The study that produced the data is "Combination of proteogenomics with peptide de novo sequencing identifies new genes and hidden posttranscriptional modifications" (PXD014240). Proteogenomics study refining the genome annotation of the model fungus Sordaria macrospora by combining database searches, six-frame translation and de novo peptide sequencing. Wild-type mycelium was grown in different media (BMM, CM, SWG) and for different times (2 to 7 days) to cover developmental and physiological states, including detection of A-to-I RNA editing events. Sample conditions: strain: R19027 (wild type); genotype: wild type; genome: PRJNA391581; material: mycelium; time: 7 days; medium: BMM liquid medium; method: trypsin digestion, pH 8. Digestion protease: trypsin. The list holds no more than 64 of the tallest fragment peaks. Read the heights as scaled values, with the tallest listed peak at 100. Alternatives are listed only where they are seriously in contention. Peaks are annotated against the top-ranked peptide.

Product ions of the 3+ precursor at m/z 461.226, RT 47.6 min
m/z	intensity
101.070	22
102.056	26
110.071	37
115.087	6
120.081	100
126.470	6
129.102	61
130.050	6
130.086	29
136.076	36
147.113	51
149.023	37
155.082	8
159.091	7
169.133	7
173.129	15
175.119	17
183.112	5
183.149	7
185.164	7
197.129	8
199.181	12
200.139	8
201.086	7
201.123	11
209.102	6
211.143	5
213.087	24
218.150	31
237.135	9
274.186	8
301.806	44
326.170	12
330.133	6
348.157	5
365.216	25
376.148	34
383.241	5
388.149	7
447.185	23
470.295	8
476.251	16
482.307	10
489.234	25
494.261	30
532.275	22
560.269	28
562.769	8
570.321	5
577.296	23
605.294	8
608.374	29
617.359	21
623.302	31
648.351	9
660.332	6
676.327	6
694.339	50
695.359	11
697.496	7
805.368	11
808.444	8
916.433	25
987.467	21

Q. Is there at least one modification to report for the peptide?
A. No reportable modification.

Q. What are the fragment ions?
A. 147.113: y1 +K; 218.150: y2 +A; 365.216: y3 +F; 183.112: y3²⁺; 494.261: y4 +E; 623.302: y5 +E; 694.339: y6 +A; 211.143: b2 +LP; 326.170: b3 +D; 489.234: b4 +Y; 560.269: b5 +A; 129.102: y1-H2O; 130.086: y1-NH3; 200.139: y2-H2O; 201.123: y2-NH3; 476.251: y4-H2O; 605.294: y5-H2O; 676.327: y6-H2O; 805.368: y7-NH3; 183.149: a2; 532.275: a5; 201.086: internal-AE; 213.087: internal-PD; 348.157: internal-EFA; 376.148: internal-PDY; 447.185: internal-PDYA; 101.070: Q immonium; 102.056: E immonium; 120.081: F immonium; 136.076: Y immonium

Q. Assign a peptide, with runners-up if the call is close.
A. LPDYAQAEEFAK [99%]